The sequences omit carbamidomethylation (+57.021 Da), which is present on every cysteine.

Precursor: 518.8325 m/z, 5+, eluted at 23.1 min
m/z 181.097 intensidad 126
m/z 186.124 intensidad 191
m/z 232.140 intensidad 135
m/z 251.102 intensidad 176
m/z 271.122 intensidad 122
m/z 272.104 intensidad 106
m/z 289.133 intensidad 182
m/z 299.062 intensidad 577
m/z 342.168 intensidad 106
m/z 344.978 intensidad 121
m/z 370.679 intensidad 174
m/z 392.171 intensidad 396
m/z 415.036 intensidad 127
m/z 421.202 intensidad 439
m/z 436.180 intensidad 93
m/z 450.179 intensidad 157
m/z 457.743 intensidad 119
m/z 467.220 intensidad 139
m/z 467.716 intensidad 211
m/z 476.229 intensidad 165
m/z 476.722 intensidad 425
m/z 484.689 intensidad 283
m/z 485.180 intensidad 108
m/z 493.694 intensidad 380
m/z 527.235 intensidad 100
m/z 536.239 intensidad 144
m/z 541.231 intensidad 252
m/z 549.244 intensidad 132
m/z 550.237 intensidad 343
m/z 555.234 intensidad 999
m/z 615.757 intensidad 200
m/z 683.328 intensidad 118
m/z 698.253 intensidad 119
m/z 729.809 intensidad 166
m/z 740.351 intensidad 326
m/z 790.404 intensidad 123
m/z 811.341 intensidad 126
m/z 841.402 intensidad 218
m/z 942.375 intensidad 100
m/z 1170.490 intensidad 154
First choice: KCPTCDHSLMLDYQTGKYCGR
Assignment confidence: high
Modifications: only the fixed ones | Chemical formula: C107H168N32O35S4 | Monoisotopic mass: 2589.1233 Da | Precursor mass error: +1.1 ppm | Explained intensity: 72% | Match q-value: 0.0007 | Measured neutral mass: 2589.126 Da | Residues the ladder does not order: K1-C2, P3-H7, L11-D12, G20-R21
Fragment annotation: 186.12 -> internal GK | 232.14 -> y2 | 271.12 -> b2-H2O | 272.10 -> b2-NH3 | 289.13 -> b2 | 342.17 -> y5++ | 370.68 -> y6++ | 392.17 -> y3 | 421.20 -> y7++ | 450.18 -> b7++ | 476.23 -> y8-H2O++ | 476.72 -> y8-NH3++ | 484.69 -> b8-H2O++ | 485.18 -> b8-NH3++ | 493.69 -> b8++ | 541.23 -> b13+++ | 550.24 -> b9++ | 555.23 -> y4 | 615.76 -> b10++ | 683.33 -> y5 | 698.25 -> internal PTCDHS | 729.81 -> b12++ | 740.35 -> y6 | 811.34 -> b13++ | 841.40 -> y7

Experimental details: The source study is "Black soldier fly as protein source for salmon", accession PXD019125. Organism(s): Salmo salar. Recorded for this sample: material: skin mucus; time: 7 weeks of feeding. The sample was digested using trypsin. Setup: Q Exactive, HCD.